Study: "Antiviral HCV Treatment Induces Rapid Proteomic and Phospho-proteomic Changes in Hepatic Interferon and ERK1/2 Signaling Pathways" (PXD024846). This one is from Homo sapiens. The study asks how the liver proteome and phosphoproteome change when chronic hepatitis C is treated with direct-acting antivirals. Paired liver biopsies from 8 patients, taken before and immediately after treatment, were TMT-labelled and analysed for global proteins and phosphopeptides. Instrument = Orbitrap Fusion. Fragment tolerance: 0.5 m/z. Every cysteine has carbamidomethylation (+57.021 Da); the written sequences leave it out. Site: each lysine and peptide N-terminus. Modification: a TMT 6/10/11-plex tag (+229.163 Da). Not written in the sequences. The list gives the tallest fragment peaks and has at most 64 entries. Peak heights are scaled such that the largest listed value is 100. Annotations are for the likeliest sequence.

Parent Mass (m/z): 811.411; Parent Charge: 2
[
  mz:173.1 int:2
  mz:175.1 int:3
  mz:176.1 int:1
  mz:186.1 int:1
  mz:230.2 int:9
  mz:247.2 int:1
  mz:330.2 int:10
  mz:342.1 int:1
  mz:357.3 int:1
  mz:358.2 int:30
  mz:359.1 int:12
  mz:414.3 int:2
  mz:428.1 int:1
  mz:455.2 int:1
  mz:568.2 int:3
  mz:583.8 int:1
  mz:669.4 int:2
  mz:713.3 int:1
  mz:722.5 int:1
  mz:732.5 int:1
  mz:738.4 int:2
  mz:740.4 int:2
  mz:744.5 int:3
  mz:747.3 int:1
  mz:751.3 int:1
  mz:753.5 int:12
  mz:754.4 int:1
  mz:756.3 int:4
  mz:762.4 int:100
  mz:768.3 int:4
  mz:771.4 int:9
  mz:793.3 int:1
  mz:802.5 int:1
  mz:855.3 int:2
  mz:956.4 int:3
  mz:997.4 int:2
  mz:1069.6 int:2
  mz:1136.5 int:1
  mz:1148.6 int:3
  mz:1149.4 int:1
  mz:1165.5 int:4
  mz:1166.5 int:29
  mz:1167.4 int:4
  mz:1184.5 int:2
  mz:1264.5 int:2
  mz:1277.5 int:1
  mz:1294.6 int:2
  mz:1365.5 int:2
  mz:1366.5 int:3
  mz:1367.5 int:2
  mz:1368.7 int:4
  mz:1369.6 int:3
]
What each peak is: [(762.4, "parent-H3PO4 2+"), (358.2, "b1"), (1166.5, "y12-H3PO4"), (359.1, "y3"), (330.2, "a1"), (1167.4, "y12-H3PO4 isotope"), (756.3, "b5"), (1165.5, "b10-H3PO4"), (768.3, "y8-H3PO4"), (175.1, "y1"), (956.4, "y10-H3PO4"), (568.2, "b3"), (669.4, "b4"), (1264.5, "y12"), (855.3, "y9-H3PO4"), (997.4, "b8"), (1069.6, "y11-H3PO4")]
Top candidate: QPLTSPGSVS[Phospho]PSR
ID confidence: 0.98
PTMs: phosphorylation on S10
Chemical formula: C63[13C]4H114N18[15N]O25P
Cleavages seen: 7 of 12
Species: Homo sapiens